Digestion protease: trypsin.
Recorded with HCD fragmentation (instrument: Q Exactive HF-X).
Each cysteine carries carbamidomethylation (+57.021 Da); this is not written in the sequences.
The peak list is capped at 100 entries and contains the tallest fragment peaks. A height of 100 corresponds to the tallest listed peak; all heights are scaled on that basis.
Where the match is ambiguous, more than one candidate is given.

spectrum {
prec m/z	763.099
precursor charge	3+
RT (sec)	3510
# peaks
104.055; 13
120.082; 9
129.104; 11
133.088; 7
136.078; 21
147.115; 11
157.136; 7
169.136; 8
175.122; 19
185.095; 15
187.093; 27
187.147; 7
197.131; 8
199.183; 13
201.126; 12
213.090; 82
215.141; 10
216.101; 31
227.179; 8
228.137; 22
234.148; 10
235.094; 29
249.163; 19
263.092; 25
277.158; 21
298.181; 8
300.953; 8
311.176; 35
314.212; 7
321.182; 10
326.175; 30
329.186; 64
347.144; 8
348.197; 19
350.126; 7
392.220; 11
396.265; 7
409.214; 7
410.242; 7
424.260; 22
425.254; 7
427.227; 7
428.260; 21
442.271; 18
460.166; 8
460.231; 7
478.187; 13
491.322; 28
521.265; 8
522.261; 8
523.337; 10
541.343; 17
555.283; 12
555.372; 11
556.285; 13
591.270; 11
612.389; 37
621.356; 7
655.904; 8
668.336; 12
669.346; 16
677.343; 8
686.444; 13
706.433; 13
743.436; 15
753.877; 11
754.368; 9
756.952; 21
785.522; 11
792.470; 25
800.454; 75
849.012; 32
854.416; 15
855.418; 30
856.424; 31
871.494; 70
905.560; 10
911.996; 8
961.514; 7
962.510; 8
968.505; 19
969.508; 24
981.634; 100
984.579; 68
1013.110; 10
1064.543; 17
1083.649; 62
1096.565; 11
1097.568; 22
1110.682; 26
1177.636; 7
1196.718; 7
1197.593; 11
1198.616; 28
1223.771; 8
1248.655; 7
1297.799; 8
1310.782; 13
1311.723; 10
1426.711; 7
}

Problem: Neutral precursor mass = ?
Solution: The calculation (m/z − 1.00728) × 3 returns 2286.275 Da.

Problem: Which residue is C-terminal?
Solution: R, that is, arginine.

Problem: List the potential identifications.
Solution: MMSQILATTSLEPVVAQAIKR
Reliability: almost certain
Alternatives: -

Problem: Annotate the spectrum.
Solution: imm M (104.055), y1 (175.122), a2 (235.094), b2 (263.092), int EPV (326.175), int MSQ (347.144), b3 (350.126), int SLEP (427.227), int MSQI (460.231), b4 (478.187), y9(2+) (491.322), b5 (591.270), y11(2+) (612.389), y12(2+) (655.904), y6 (686.444), y13(2+) (706.433), y14(2+) (756.952), y7 (785.522), y15(2+) (792.470), y16(2+) (849.012), y17(2+) (905.560), y9 (981.634), y19(2+) (1013.110), b10 (1064.543), y10 (1110.682), y11 (1223.771), y12 (1310.782)
Probably co-isolated: INTIVIAGMGGPLIR (2+), giving b2 (228.137), b3 (329.186), b4 (442.271), b5 (541.343), y5 (555.372), y7 (743.436), y8 (800.454), y9 (871.494), y10 (984.579), y11 (1083.649)